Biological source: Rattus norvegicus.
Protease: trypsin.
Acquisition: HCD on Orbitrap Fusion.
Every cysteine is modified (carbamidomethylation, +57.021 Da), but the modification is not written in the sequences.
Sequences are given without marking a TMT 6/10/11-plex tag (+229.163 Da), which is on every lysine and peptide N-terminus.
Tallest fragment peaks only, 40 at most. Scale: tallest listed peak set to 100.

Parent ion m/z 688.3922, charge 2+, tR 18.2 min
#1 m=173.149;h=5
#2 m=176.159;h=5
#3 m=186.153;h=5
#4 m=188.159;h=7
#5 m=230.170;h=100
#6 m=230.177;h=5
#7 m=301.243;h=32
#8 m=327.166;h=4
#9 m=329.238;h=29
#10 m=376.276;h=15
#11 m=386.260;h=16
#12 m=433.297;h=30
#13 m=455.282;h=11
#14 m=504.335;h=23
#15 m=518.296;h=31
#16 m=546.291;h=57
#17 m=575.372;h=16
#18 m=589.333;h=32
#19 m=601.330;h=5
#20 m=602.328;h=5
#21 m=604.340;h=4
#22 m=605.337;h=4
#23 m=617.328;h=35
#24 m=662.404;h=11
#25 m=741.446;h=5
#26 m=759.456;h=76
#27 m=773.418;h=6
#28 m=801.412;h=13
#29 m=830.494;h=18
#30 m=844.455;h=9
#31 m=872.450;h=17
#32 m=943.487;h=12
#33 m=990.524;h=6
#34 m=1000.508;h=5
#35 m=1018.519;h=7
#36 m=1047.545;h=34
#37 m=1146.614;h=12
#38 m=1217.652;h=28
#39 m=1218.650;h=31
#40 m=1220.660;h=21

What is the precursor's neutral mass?
1374.770 Da, the result of (m/z minus 1.00728) times 2.

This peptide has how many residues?
A total of 10 residues.

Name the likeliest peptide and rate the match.
VGCAPSAAGK - almost certain, 99%

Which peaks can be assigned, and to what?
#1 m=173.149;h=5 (?)
#2 m=176.159;h=5 (?)
#3 m=186.153;h=5 (?)
#4 m=188.159;h=7 (?)
#5 m=230.170;h=100 (whole tag)
#6 m=230.177;h=5 (?)
#7 m=301.243;h=32 (a1)
#8 m=327.166;h=4 (int(APSA))
#9 m=329.238;h=29 (b1)
#10 m=376.276;h=15 (y1)
#11 m=386.260;h=16 (b2)
#12 m=433.297;h=30 (y2)
#13 m=455.282;h=11 (?)
#14 m=504.335;h=23 (y3)
#15 m=518.296;h=31 (a3)
#16 m=546.291;h=57 (b3)
#17 m=575.372;h=16 (y4)
#18 m=589.333;h=32 (a4)
#19 m=601.330;h=5 (?)
#20 m=602.328;h=5 (?)
#21 m=604.340;h=4 (?)
#22 m=605.337;h=4 (?)
#23 m=617.328;h=35 (b4)
#24 m=662.404;h=11 (y5)
#25 m=741.446;h=5 (y6-H2O)
#26 m=759.456;h=76 (y6)
#27 m=773.418;h=6 (a6)
#28 m=801.412;h=13 (b6)
#29 m=830.494;h=18 (y7)
#30 m=844.455;h=9 (a7)
#31 m=872.450;h=17 (b7)
#32 m=943.487;h=12 (b8)
#33 m=990.524;h=6 (y8)
#34 m=1000.508;h=5 (b9)
#35 m=1018.519;h=7 (?)
#36 m=1047.545;h=34 (y9)
#37 m=1146.614;h=12 (?)
#38 m=1217.652;h=28 (?)
#39 m=1218.650;h=31 (?)
#40 m=1220.660;h=21 (?)

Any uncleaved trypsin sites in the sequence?
No missed cleavages.

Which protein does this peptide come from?
Neurexin-2 (Nrxn2, Q63374), residues 801 to 810 (not unique: other genes encoding it, 1).

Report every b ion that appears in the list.
b1, b2, b3, b4, b6, b7, b8 and b9.